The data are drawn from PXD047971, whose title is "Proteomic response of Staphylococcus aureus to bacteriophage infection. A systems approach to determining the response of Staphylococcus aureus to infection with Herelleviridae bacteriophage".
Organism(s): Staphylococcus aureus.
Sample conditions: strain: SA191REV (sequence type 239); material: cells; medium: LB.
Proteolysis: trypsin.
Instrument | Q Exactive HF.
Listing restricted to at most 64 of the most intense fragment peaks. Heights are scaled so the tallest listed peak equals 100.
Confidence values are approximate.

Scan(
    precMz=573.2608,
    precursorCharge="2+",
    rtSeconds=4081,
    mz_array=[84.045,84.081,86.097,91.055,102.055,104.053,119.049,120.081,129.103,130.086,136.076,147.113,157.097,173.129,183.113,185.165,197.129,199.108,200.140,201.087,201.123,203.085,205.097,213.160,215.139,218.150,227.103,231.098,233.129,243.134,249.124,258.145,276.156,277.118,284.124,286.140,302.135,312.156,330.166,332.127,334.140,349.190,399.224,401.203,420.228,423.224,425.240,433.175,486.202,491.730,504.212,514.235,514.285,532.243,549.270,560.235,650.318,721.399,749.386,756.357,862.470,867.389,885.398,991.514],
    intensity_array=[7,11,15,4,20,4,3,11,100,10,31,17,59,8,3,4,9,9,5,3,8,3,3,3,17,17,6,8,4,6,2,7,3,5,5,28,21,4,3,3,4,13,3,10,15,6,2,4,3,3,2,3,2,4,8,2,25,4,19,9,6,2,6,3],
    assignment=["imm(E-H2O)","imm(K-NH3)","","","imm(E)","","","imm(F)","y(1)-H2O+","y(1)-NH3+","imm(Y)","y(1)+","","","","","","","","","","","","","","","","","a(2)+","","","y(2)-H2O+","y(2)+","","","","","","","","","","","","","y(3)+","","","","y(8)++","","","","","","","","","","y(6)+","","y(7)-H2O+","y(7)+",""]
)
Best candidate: YPEGFEFEK
Conf.: high
Next best: none
Modified residues: none; Molecular formula: C55H72N10O17; Error: -0.6 ppm; Backbone bonds with an ion: 6 of 8; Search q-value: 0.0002; From protein: Putative dipeptidase SAV1751 (SAV1751, Q7A2R1); Organism: Staphylococcus aureus; Precursor neutral mass: 1144.507 Da